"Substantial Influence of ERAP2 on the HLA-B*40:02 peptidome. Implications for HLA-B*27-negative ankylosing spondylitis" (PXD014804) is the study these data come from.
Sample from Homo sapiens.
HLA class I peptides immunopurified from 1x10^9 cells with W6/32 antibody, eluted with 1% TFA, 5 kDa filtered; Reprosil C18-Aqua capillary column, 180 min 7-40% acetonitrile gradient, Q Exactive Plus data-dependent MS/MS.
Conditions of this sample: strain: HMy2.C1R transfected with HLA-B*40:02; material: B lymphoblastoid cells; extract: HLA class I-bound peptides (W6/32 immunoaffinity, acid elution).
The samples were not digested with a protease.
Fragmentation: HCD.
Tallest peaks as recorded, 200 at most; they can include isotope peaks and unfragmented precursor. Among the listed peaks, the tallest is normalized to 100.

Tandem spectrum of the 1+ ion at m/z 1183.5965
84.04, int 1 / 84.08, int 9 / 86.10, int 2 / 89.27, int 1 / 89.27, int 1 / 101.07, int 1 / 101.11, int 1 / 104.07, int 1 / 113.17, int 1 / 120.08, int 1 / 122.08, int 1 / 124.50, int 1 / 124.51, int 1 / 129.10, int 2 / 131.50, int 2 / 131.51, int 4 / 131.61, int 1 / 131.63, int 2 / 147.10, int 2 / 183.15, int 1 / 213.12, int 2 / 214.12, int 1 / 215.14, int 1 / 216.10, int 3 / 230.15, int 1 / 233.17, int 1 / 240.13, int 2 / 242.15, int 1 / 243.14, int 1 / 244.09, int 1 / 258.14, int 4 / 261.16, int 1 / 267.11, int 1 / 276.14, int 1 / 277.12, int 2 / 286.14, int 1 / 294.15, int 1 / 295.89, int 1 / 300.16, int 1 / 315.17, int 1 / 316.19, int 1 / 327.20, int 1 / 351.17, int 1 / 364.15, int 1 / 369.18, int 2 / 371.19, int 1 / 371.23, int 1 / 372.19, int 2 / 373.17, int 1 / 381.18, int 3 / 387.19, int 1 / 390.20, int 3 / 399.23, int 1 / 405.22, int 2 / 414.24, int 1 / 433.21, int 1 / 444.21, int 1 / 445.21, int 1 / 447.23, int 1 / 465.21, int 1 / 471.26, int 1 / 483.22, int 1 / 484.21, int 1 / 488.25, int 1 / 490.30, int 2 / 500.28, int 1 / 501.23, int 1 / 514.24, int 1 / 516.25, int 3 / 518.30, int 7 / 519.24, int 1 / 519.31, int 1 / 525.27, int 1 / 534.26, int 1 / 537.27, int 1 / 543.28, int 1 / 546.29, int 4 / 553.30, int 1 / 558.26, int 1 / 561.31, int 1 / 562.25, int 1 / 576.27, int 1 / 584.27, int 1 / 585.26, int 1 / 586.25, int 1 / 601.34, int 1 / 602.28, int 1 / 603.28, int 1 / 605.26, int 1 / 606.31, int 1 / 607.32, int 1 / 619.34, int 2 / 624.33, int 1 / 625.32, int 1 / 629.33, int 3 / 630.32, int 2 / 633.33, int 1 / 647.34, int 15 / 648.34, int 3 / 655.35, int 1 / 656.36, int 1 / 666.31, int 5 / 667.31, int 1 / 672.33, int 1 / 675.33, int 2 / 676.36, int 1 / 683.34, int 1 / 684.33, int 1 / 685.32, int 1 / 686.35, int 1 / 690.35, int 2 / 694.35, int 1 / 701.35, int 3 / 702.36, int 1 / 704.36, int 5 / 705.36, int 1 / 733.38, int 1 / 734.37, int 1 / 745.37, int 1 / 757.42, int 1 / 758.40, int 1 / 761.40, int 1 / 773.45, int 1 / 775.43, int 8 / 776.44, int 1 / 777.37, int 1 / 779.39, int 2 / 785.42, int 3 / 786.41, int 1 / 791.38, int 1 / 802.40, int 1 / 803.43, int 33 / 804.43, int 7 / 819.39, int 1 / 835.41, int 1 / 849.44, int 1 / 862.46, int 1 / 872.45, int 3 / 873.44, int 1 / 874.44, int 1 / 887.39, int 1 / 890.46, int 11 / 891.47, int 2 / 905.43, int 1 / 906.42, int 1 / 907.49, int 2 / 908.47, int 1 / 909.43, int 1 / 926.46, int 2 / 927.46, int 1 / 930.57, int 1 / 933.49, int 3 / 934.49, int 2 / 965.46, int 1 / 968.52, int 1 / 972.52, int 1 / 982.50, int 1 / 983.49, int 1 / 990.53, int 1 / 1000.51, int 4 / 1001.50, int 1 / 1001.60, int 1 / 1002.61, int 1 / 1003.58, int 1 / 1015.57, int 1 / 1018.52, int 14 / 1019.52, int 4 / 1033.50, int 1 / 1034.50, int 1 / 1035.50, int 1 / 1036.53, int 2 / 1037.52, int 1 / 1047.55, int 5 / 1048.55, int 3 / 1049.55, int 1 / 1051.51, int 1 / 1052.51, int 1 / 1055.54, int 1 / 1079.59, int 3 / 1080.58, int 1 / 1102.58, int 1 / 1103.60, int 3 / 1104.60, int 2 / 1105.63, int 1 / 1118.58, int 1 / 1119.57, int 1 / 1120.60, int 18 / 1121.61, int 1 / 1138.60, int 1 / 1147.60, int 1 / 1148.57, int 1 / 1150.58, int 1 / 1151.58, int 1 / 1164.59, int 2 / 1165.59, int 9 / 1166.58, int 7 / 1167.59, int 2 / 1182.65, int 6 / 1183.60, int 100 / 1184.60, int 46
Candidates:
1. KEFIEGVSQF - 0.99
Modified residues: none | Molecular formula: C55H82N12O17 | Theoretical neutral mass: 1182.5921 Da | Precursor mass error: -2.4 ppm | Intensity explained: 68% | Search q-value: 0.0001 | Source protein: Calcineurin subunit B type 1 (PPP3R1, P63098) | Order not fixed by the main ion series: K1-E2
Ions assigned: 84.04 is E-H2O immonium | 84.08 is K-NH3 immonium | 86.10 is L/I immonium | 101.07 is Q immonium | 101.11 is a1+ | 120.08 is F immonium | 215.14 is int(IE-CO) | 216.10 is int(SQ) | 230.15 is a2+ | 233.17 is int(FI-CO) | 243.14 is int(IE) | 258.14 is b2+ | 261.16 is int(FI) | 276.14 is y2-H2O+ | 277.12 is int(EF) | 286.14 is int(EGV) | 294.15 is y2+ | 300.16 is int(IEG) | 315.17 is int(VSQ) | 372.19 is int(EFI-H2O) | 373.17 is int(EGVS) | 381.18 is y3+ | 390.20 is int(EFI) | 399.23 is int(IEGV) | 405.22 is b3+ | 447.23 is int(FIEG) | 490.30 is a4+ | 518.30 is b4+ | 519.24 is int(EFIE) | 537.27 is y5+ | 619.34 is a5+ | 629.33 is b5-H2O+ | 630.32 is b5-NH3+ | 647.34 is b5+ | 648.34 is b5+ iso1 | 666.31 is y6+ | 667.31 is y6+ iso1 | 676.36 is a6+ | 686.35 is b6-H2O+ | 704.36 is b6+ | 705.36 is b6+ iso1 | 761.40 is y7-H2O+ | 775.43 is a7+ | 776.44 is a7+ iso1 | 779.39 is y7+ | 785.42 is b7-H2O+ | 786.41 is b7-H2O+ iso1 | 803.43 is b7+ | 804.43 is b7+ iso1 | 872.45 is b8-H2O+ | 873.44 is b8-NH3+ | 874.44 is b8-NH3+ iso1 | 890.46 is b8+ | 891.47 is b8+ iso1 | 909.43 is y8-NH3+ | 926.46 is y8+ | 990.53 is a9+ | 1000.51 is b9-H2O+ | 1001.50 is b9-NH3+ | 1018.52 is b9+ | 1019.52 is b9+ iso1 | 1165.59 is prec-H2O+ | 1183.60 is prec+ | 1184.60 is prec+ iso1